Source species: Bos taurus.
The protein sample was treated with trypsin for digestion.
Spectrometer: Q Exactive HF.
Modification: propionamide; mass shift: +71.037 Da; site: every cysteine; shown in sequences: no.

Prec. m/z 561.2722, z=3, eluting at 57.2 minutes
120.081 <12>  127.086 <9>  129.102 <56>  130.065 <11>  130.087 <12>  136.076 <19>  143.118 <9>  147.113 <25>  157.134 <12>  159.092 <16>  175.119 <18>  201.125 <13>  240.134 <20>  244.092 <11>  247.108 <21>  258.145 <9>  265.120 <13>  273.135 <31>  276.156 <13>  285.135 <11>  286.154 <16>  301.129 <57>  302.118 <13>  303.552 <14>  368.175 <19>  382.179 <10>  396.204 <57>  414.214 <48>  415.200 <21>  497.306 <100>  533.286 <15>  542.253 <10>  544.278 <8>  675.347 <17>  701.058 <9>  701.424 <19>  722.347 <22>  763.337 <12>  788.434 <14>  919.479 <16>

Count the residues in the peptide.
Residue count: 13.

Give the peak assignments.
{"147.113": "y1", "276.156": "y2", "675.347": "y5", "788.434": "y6", "919.479": "y7", "240.134": "b2", "763.337": "b6", "382.179": "b6^2", "129.102": "y1-18", "130.087": "y1-17", "258.145": "y2-18", "544.278": "y4-17", "414.214": "internal-INW", "415.200": "internal-WVE", "159.092": "immonium W"}

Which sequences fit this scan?
[Gln->pyro-Glu]-QKEQEHMINWVEK, 99%

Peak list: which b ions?
b2 and b6.

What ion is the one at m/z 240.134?
The ion b2 gives the peak at m/z 240.134; it corresponds to the first 2 residues (QK), charge 1+.

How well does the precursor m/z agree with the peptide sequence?
Theory gives m/z 561.2716; the error is then +1.1 ppm.